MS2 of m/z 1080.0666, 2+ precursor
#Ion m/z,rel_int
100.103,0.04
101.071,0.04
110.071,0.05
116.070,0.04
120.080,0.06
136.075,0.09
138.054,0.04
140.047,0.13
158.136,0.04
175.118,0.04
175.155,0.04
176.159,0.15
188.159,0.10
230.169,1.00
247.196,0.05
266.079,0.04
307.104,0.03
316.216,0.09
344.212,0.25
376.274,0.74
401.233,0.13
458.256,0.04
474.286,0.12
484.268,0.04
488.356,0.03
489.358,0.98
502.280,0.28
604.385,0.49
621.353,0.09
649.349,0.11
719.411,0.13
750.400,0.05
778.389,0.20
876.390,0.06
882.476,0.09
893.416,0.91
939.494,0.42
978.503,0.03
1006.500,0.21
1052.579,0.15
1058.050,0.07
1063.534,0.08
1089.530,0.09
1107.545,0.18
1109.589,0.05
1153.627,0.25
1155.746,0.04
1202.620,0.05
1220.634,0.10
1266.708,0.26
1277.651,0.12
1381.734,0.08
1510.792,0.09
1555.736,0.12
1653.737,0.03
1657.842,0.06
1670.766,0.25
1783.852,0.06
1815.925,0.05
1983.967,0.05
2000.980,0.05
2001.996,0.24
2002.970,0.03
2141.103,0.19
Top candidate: (tmt)-NGTFEDITLGYDDIK(tmt)
Probability correct: 99%
Modified residues: a TMT 6/10/11-plex tag on the N-terminus and a TMT 6/10/11-plex tag on K15
Chemical formula: C91[13C]8H153N19[15N]2O32
Theoretical neutral mass: 2158.1200 Da
Precursor error: -0.6 ppm
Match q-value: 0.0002
Source protein: Aldose 1-epimerase (NEMVEDRAFT_v1g229971, A7SDT3)
Position in protein: 51-65
Measured neutral mass: 2158.119 Da
Fragment matches:
m/z 376.274: y1
m/z 489.358: y2
m/z 604.385: y3
m/z 719.411: y4
m/z 882.476: y5
m/z 939.494: y6
m/z 1052.579: y7
m/z 1153.627: y8
m/z 1266.708: y9
m/z 1381.734: y10
m/z 1657.842: y12
m/z 1815.925: y14
m/z 344.212: b1
m/z 401.233: b2
m/z 502.280: b3
m/z 649.349: b4
m/z 778.389: b5
m/z 893.416: b6
m/z 1006.500: b7
m/z 1107.545: b8
m/z 1220.634: b9
m/z 1277.651: b10
m/z 1555.736: b12
m/z 1670.766: b13
m/z 1783.852: b14
m/z 484.268: b3-H2O
m/z 876.390: b6-NH3
m/z 1089.530: b8-H2O
m/z 1202.620: b9-H2O
m/z 1653.737: b13-NH3
m/z 316.216: a1
m/z 474.286: a3
m/z 621.353: a4
m/z 750.400: a5
m/z 978.503: a7
m/z 120.080: F immonium
m/z 136.075: Y immonium
m/z 230.169: cleaved tag

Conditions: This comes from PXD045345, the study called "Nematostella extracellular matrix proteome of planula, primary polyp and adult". The sample analysed here came from Nematostella vectensis. Sample details: material: decellularized mesoglea (extracellular matrix). enzyme=trypsin. For these measurements the instrument was Q Exactive.